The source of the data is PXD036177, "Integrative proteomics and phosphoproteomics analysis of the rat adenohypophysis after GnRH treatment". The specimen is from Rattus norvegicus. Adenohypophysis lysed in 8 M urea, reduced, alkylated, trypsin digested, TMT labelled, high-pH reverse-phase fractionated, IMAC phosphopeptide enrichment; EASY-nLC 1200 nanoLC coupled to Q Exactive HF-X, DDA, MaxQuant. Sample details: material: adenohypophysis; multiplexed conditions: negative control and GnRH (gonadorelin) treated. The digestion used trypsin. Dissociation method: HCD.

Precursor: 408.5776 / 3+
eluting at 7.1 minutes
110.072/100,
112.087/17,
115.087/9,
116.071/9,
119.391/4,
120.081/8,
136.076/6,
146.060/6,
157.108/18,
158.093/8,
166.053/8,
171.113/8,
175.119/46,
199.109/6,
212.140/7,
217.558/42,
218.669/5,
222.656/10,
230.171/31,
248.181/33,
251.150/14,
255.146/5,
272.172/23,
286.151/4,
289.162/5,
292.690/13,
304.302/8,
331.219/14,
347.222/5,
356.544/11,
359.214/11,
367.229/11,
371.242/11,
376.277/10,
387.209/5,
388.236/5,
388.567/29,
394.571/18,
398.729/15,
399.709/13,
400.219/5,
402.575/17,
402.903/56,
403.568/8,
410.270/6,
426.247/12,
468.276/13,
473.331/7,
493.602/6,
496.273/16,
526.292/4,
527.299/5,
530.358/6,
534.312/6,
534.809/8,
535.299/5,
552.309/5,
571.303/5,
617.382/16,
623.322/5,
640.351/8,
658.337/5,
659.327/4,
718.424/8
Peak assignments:
* 175.119 = y(1)+ +R
* 272.172 = y(2)+ +P
* 640.351 = y(5)+ +PDR
* 331.219 = b(1)+ +[TMT6plex]-T
* 292.690 = b(3)++ +PR
* 398.729 = b(5)++ +PD
* 157.108 = y(1)-H2O+
* 158.093 = y(1)-NH3+
* 255.146 = y(2)-NH3+
* 623.322 = y(5)-NH3+
* 402.575 = precursor-H2O+++
* 402.903 = precursor-NH3+++
* 112.087 = Imm-R-NH3
* 230.171 = whole tag
Hits:
1. [TMT6plex]-TPRPDRPR, probability 0.95
PTMs: a TMT 6/10/11-plex tag on the N-terminus | Elemental formula: C49[13C]4H91N18[15N]O14 | Monoisotopic mass: 1222.7097 Da | Error: +1.0 ppm | Intensity explained: 33% | Bonds covered: 5 of 7 | Precursor neutral mass: 1222.711 Da | Residues whose order the peaks leave open: P2-R3, P4-D5